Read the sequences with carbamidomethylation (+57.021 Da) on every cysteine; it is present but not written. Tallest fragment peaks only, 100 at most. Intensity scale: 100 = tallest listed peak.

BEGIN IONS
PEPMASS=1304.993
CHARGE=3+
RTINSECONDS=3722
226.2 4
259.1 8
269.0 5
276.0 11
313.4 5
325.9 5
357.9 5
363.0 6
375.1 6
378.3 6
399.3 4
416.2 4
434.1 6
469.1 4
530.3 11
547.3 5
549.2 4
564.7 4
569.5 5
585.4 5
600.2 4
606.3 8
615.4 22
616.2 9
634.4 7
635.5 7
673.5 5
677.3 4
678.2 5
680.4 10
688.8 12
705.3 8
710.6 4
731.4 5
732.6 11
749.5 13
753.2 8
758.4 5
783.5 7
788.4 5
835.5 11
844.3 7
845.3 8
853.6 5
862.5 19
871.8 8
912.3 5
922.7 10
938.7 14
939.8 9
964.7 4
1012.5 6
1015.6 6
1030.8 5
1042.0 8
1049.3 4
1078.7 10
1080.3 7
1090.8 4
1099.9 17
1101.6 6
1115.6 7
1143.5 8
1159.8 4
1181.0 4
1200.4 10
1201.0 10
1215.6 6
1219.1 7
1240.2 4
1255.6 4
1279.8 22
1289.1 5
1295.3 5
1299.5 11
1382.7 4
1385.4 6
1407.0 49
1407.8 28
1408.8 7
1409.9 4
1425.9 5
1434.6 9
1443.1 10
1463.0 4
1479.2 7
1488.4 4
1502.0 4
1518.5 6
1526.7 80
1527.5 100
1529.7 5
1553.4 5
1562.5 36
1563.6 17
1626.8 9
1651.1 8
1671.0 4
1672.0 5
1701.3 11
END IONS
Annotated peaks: 276.0 = y2 | 615.4 = y5 | 680.4 = y11++ | 862.5 = b8 | 871.8 = y15++ | 938.7 = y8 | 939.8 = y8 M+1 | 1042.0 = y30+++ | 1099.9 = y19++ | 1101.6 = b11 | 1200.4 = y21++ | 1407.0 = y26++ | 1488.4 = b29++ | 1526.7 = y29++ | 1671.0 = y14
Ranked matches:
1) IEGESFQAPAAPSAGTSIAEKEAPNTEYKPLLPNQTR: high, 90%
Modifications: none
Formula: C171H270N46O59
Calculated monoisotopic mass: 3911.9541 Da
Share of listed intensity explained: 28%
Bond coverage: 11 of 36
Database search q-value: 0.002
Observed mass: 3911.957 Da
Residues the ladder does not order: I1-Q7, P9-A11, P12-T16, S17-I18, A19-E22, P24-T26, E27-K29, P30-L32, P33-Q35, T36-R37

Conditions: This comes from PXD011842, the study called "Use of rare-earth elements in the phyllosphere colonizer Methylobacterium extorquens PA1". The sample material stems from Methylorubrum extorquens PA1. The digest was prepared with trypsin. Fragmentation: HCD; instrument: Orbitrap Fusion. Low-resolution MS/MS; allow 0.5 m/z on fragment masses.